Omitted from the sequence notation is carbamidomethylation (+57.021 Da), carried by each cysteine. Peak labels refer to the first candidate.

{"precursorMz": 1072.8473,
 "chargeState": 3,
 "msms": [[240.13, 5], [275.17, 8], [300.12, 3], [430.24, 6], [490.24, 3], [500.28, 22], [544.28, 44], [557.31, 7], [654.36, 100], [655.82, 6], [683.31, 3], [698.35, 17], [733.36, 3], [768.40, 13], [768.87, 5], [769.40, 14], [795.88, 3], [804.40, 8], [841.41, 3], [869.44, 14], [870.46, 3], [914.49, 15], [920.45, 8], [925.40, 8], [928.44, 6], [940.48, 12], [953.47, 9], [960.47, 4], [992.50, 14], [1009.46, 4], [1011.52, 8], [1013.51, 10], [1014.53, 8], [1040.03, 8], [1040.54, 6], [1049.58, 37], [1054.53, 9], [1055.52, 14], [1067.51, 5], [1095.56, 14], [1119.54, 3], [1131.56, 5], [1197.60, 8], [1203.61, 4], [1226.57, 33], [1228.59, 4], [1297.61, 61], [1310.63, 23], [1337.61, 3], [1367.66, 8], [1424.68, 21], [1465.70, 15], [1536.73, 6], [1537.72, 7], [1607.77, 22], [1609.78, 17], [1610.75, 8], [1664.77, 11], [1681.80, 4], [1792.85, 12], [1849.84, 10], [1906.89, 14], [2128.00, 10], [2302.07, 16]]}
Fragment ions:
| m/z | ion |
|---|---|
| 654.36 | y8 |
| 1297.61 | b14 |
| 544.28 | b5 |
| 1226.57 | b13 |
| 1310.63 | y15 |
| 1607.77 | b18 |
| 500.28 | y6 |
| 1424.68 | y17 |
| 698.35 | b7 |
| 1465.70 | b16 |
| 869.44 | y10 |
| 1906.89 | b22 |
| 768.40 | y9 |
| 1792.85 | b20 |
| 940.48 | y11 |
| 953.47 | b10 |
| 275.17 | y3 |
| 804.40 | b18(2+) |
| 1367.66 | y16 |
| 1011.52 | y12 |
| 557.31 | y7 |
| 1537.72 | b17 M+1 |
| 430.24 | b4 |
| 1536.73 | b17 |
| 655.82 | y15(2+) |
| 240.13 | internal-APA |
| 768.87 | b17(2+) |
| 960.47 | y23(2+) |
| 733.36 | b16(2+) |
| 300.12 | internal-PSD |
| 795.88 | b18-NH3(2+) |
Peptide candidates:
  RTTANPGPGTASDAPAAAGQGGPSDAATNPGPGAAGK, very strong
Monoisotopic mass: 3215.5192 Da; Bonds covered: 20 of 36; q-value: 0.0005; Species: Streptomyces rimosus; Measured neutral mass: 3215.520 Da; Order not fixed by the main ion series: R1-A4, P6-G7, P8-T10, A11-D13, P15-A16, G19-Q20, P23-D25, P32-A34, A35-K37

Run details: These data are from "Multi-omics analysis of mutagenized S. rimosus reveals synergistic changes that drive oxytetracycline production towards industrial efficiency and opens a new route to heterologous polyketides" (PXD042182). The origin of the sample is Streptomyces rimosus subsp. rimosus. Recorded for this sample: material: cells. Enzyme used for proteolysis: trypsin. The mass spectrometer was Q Exactive HF. Fragment m/z values are singly charged equivalents where a charge could be assigned, and as recorded otherwise.